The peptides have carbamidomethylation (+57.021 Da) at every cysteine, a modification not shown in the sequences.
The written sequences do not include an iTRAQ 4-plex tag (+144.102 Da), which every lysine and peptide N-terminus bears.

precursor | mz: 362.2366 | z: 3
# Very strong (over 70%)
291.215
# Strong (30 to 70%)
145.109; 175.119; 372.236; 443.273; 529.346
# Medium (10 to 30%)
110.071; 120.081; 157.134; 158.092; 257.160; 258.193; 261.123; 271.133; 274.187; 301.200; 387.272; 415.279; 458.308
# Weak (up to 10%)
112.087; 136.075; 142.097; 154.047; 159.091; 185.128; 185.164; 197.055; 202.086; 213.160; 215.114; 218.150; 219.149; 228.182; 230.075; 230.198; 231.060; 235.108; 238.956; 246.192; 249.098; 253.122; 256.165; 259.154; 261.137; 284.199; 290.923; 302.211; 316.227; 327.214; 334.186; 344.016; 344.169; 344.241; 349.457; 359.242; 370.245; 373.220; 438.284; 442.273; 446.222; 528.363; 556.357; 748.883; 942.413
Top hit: LNALAAIVR (confidence 99%)
PTMs: only the fixed ones; Monoisotopic mass: 1083.6886 Da; Error: -0.6 ppm; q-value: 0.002; Source protein: Dynein, axonemal, heavy chain 6 (Dnah6, E9Q0B6); Position in protein: 1354-1362; Protein's organism: Mus musculus
Explained peaks:
| m/z | ion |
|---|---|
| 112.087 | imm. R-NH3 |
| 145.109 | intact tag |
| 157.134 | int(AL-CO) |
| 158.092 | y1-NH3 |
| 175.119 | y1 |
| 185.128 | int(AL) |
| 185.164 | int(IV-CO) |
| 213.160 | int(IV) |
| 230.198 | a1 |
| 256.165 | int(ALA) |
| 257.160 | y2-NH3 |
| 258.193 | b1 |
| 274.187 | y2 |
| 284.199 | int(AIV) |
| 344.241 | a2 |
| 370.245 | y3-NH3 |
| 372.236 | b2 |
| 387.272 | y3 |
| 415.279 | a3 |
| 443.273 | b3 |
| 458.308 | y4 |
| 528.363 | a4 |
| 529.346 | y5 |
| 556.357 | b4 |

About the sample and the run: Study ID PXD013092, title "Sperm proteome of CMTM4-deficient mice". The sample originates from Mus musculus. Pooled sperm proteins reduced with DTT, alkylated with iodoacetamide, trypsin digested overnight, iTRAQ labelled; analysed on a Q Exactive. Digestion: trypsin. Data were collected on Q Exactive.